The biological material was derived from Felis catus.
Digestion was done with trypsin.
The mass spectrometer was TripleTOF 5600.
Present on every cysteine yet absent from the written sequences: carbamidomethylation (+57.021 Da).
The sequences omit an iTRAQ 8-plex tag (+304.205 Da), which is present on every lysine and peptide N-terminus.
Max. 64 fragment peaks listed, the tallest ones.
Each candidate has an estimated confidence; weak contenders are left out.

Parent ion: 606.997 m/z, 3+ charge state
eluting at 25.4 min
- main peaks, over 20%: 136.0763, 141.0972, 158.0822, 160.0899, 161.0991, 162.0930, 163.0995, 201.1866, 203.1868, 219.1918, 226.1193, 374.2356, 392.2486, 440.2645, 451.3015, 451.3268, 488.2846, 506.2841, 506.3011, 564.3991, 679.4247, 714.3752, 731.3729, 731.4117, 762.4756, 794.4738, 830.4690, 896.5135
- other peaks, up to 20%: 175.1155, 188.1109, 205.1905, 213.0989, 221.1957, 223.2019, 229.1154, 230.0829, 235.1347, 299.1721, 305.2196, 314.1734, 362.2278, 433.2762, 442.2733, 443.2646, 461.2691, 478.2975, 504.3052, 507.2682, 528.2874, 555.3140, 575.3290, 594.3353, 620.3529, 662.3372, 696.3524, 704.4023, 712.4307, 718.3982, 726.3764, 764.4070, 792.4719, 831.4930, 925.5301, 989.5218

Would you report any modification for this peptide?
Yes, it is modified: oxidation on M7.

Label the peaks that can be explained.
136.0763: Imm-Y
506.2841: b2
564.3991: y2
679.4247: y3
714.3752: y9++
830.4690: b5
925.5301: y5-CH4SO
989.5218: y5

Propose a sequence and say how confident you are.
SNPQVYM(+15.99)DIK, probability 99%

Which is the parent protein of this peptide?
peptidylprolyl isomerase (PPIE, A0ABI8AIF7), residues 138 to 147.

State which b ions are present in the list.
b2 and b5.

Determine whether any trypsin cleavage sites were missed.
It has none.

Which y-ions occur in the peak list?
y2, y3, y5 and y9.